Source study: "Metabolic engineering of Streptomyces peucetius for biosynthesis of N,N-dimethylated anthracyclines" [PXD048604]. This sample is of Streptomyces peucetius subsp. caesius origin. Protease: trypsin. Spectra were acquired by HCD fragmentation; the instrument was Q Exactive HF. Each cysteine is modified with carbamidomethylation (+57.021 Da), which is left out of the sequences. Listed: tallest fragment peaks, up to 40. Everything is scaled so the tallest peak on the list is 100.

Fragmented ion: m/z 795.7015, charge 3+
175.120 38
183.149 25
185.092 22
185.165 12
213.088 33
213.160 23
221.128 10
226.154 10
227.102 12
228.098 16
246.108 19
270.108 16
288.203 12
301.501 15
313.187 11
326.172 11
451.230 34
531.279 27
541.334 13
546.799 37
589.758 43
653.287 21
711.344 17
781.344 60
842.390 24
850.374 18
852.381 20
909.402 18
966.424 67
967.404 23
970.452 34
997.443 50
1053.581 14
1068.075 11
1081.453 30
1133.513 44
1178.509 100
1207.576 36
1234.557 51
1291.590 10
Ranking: {"KMGAFGEEFPLPDGGAGASDFER": "99%"}
Molecular formula: C105H153N27O35S
Theoretical neutral mass: 2384.0743 Da
Precursor error: +3.5 ppm
Bonds covered: 12 of 22
Precursor neutral mass: 2384.083 Da
Residues the ladder does not order: K1-E8, G17-A18, S19-D20, F21-E22
Interpreted peaks: y1+ 175.12; internal PD-CO 185.09; internal PD 213.09; internal PDG 270.11; internal LPD 326.17; y3+ 451.23; y12++ 589.76; y5+ 653.29; y7+ 781.34; b8+ 850.37; y8+ 852.38; y9+ 909.40; y10+ 966.42; b9+ 997.44; y11+ 1081.45; y12+ 1178.51; b11+ 1207.58; y13+ 1291.59